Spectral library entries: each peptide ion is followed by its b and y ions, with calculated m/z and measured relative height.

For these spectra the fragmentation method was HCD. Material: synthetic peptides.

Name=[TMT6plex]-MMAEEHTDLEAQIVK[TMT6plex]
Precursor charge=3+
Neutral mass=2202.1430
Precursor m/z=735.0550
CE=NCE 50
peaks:
(361.21 759) <b1+>
(376.28 529) <y1+>
(475.34 340) <y2+>
(479.72 130) <b6++>
(492.25 809) <b2+>
(530.24 40) <b7++>
(563.29 729) <b3+>
(587.76 100) <b8++>
(588.43 100) <y3+>
(692.33 999) <b4+>
(716.49 10) <y4+>
(787.52 20) <y5+>
(821.37 649) <b5+>
(958.43 20) <b6+>

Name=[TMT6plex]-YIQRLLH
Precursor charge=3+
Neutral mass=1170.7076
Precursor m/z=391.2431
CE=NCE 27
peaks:
(156.08 719) <y1+>
(269.16 50) <y2+>
(382.24 50) <y3+>
(390.25 30) <y6++>
(393.23 170) <b1+>
(395.74 470) <b4++>
(452.28 350) <b5++>
(506.32 110) <b2+>
(508.83 999) <b6++>
(538.35 30) <y4+>
(634.38 30) <b3+>
(666.40 30) <y5+>
(779.49 20) <y6+>

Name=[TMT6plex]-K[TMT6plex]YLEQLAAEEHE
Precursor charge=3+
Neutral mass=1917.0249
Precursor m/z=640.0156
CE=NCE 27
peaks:
(148.06 20) <y1+>
(285.12 549) <y2+>
(294.22 30) <b1++>
(375.75 50) <b2++>
(414.16 180) <y3+>
(432.29 100) <b3++>
(496.81 150) <b4++>
(543.20 50) <y4+>
(560.84 180) <b5++>
(587.43 20) <b1+>
(614.24 50) <y5+>
(617.38 290) <b6++>
(652.90 460) <b7++>
(685.28 60) <y6+>
(688.42 390) <b8++>
(752.94 709) <b9++>
(798.36 20) <y7+>
(817.46 999) <b10++>
(926.42 20) <y8+>
(1055.46 20) <y9+>

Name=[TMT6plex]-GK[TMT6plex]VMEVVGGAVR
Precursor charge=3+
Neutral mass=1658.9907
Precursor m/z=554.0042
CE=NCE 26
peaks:
(175.12 699) <y1+>
(274.19 30) <y2+>
(322.73 110) <b2++>
(372.26 250) <b3++>
(393.73 90) <y8++>
(402.25 40) <y4+>
(437.78 310) <b4++>
(459.27 240) <y5+>
(502.30 679) <b5++>
(551.84 519) <b6++>
(558.34 260) <y6+>
(601.37 460) <b7++>
(629.88 170) <b8++>
(657.40 240) <y7+>
(658.39 500) <b9++>
(693.91 999) <b10++>
(743.45 679) <b11++>
(786.45 150) <y8+>
(917.49 100) <y9+>

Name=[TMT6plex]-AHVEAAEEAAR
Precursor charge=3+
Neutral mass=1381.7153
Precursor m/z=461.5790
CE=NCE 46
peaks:
(175.12 270) <y1+>
(219.64 190) <b2++>
(246.16 50) <y2+>
(269.17 50) <b3++>
(301.21 769) <b1+>
(317.19 140) <y3+>
(333.69 90) <b4++>
(369.21 40) <b5++>
(438.27 999) <b2+>
(446.24 120) <y4+>
(537.33 60) <b3+>
(575.28 70) <y5+>
(646.32 80) <y6+>
(666.38 30) <b4+>
(717.35 80) <y7+>
(846.40 40) <y8+>

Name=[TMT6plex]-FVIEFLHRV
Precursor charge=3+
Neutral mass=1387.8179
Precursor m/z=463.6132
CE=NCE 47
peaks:
(206.13 40) <y3++>
(274.19 80) <y2+>
(377.24 999) <b1+>
(411.25 190) <y3+>
(476.31 659) <b2+>
(524.33 110) <y4+>
(589.39 150) <b3+>
(671.40 60) <y5+>
(718.43 90) <b4+>
(800.44 30) <y6+>

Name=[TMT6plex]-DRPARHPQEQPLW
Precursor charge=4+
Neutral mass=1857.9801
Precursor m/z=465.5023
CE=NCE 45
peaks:
(205.10 749) <y1+>
(251.15 555) <b2++>
(321.52 111) <b6+++>
(345.20 583) <b1+>
(353.87 999) <b7+++>
(396.56 666) <b8+++>
(413.25 555) <b5++>
(439.57 916) <b9+++>
(481.78 166) <b6++>
(482.26 389) <b10+++>
(501.30 166) <b2+>
(530.30 278) <b7++>
(594.33 361) <b8++>
(631.33 111) <y10++>
(658.85 583) <b9++>
(669.39 111) <b4+>
(722.88 111) <b10++>
(825.49 111) <b5+>

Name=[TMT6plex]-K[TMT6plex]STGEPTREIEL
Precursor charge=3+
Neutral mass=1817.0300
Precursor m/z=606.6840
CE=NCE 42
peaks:
(132.10 100) <y1+>
(261.14 30) <y2+>
(294.22 100) <b1++>
(337.73 120) <b2++>
(388.26 70) <b3++>
(416.77 150) <b4++>
(481.29 999) <b5++>
(529.82 130) <b6++>
(580.34 220) <b7++>
(587.43 50) <b1+>
(659.37 30) <y5+>
(722.91 20) <b9++>
(760.42 30) <y6+>
(779.45 50) <b10++>
(857.47 340) <y7+>
(961.57 120) <b5+>
(986.52 20) <y8+>
(1043.54 90) <y9+>
(1144.58 50) <y10+>
(1231.62 130) <y11+>

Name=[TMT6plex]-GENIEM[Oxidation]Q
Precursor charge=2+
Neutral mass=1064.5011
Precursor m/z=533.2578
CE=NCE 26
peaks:
(147.08 629) <y1+>
(294.11 719) <y2+>
(416.23 30) <b2+>
(423.15 50) <y3+>
(530.28 300) <b3+>
(643.36 599) <b4+>
(772.40 999) <b5+>
(919.44 310) <b6+>

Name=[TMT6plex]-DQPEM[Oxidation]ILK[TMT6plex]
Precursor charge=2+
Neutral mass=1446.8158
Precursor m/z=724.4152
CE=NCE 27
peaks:
(345.20 819) <b1+>
(376.28 559) <y1+>
(473.26 999) <b2+>
(488.29 60) <y6++>
(489.36 300) <y2+>
(552.32 40) <y7++>
(570.31 40) <b3+>
(602.44 120) <y3+>
(699.35 240) <b4+>
(749.48 90) <y4+>
(846.39 60) <b5+>
(878.52 30) <y5+>
(959.47 70) <b6+>
(975.57 340) <y6+>
(1072.55 120) <b7+>
(1103.63 150) <y7+>

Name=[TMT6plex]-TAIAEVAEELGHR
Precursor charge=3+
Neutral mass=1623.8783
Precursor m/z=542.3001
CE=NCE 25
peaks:
(175.12 110) <y1+>
(241.65 30) <y4++>
(306.17 40) <y5++>
(312.18 90) <y2+>
(369.20 420) <y3+>
(370.69 80) <y6++>
(402.26 40) <b2+>
(406.21 310) <y7++>
(455.74 160) <y8++>
(482.28 270) <y4+>
(515.34 230) <b3+>
(520.26 60) <y9++>
(555.78 30) <y10++>
(586.38 300) <b4+>
(611.33 300) <y5+>
(612.32 90) <y11++>
(715.42 999) <b5+>
(725.89 70) <b12++>
(740.37 480) <y6+>
(811.41 549) <y7+>
(814.49 270) <b6+>
(885.52 120) <b7+>
(910.47 110) <y8+>
(1014.57 40) <b8+>
(1039.52 20) <y9+>
(1143.61 40) <b9+>

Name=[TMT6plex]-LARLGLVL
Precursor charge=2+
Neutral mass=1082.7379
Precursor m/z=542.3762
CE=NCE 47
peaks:
(132.10 285) <y1+>
(231.17 535) <y2+>
(343.25 999) <b1+>
(344.25 107) <y3+>
(370.75 606) <b5++>
(371.25 214) <y7++>
(414.29 820) <b2+>
(427.29 321) <b6++>
(476.83 36) <b7++>
(570.39 71) <b3+>
(670.46 285) <y6+>
(740.50 214) <b5+>
(741.50 464) <y7+>
(853.58 107) <b6+>